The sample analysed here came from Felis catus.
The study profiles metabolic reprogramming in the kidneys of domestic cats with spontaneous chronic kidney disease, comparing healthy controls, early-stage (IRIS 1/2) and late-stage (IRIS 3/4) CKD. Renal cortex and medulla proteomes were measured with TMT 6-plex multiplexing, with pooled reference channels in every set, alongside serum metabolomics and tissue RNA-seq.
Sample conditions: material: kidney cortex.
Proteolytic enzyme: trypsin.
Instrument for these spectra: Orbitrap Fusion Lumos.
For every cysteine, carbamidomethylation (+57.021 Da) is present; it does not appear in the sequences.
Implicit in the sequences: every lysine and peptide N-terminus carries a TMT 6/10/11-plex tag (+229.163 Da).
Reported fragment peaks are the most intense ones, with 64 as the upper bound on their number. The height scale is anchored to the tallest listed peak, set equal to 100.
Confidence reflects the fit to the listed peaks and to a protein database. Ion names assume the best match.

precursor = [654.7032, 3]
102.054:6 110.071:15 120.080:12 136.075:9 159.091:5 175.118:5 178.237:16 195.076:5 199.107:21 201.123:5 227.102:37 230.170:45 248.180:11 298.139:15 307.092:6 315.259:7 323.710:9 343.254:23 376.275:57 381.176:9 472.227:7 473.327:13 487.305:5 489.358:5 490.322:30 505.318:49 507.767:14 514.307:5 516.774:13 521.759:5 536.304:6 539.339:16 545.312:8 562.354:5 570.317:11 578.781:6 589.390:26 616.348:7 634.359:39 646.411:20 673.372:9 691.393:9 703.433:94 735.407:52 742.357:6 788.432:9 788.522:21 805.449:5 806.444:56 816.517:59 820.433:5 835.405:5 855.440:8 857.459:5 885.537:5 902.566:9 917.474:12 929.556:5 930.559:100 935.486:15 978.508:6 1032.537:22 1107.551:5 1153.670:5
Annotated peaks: 376.28 [y1 +K] | 505.32 [y2 +E] | 634.36 [y3 +E] | 735.41 [y4 +T] | 806.44 [y5 +A] | 935.49 [y6 +E] | 1032.54 [y7 +P] | 516.77 [y7++] | 343.25 [b1 +I] | 490.32 [b2 +F] | 589.39 [b3 +V] | 646.41 [b4 +G] | 703.43 [b5 +G] | 816.52 [b6 +L] | 930.56 [b7 +N] | 487.31 [y2-H2O] | 616.35 [y3-H2O] | 788.43 [y5-H2O] | 917.47 [y6-H2O] | 507.77 [y7-H2O++] | 315.26 [a1] | 788.52 [a6] | 902.57 [a7] | 199.11 [int. PE-CO] | 227.10 [int. PE] | 298.14 [int. PEA] | 102.05 [imm. E] | 120.08 [imm. F] | 230.17 [tag ion]
What it could be:
1) IFVGGLNPEATEEK - very high, 99%
Modified residues: only the fixed ones | Error: +0.1 ppm | Explained intensity: 77% | Bond coverage: 13 of 13 | Measured neutral mass: 1961.088 Da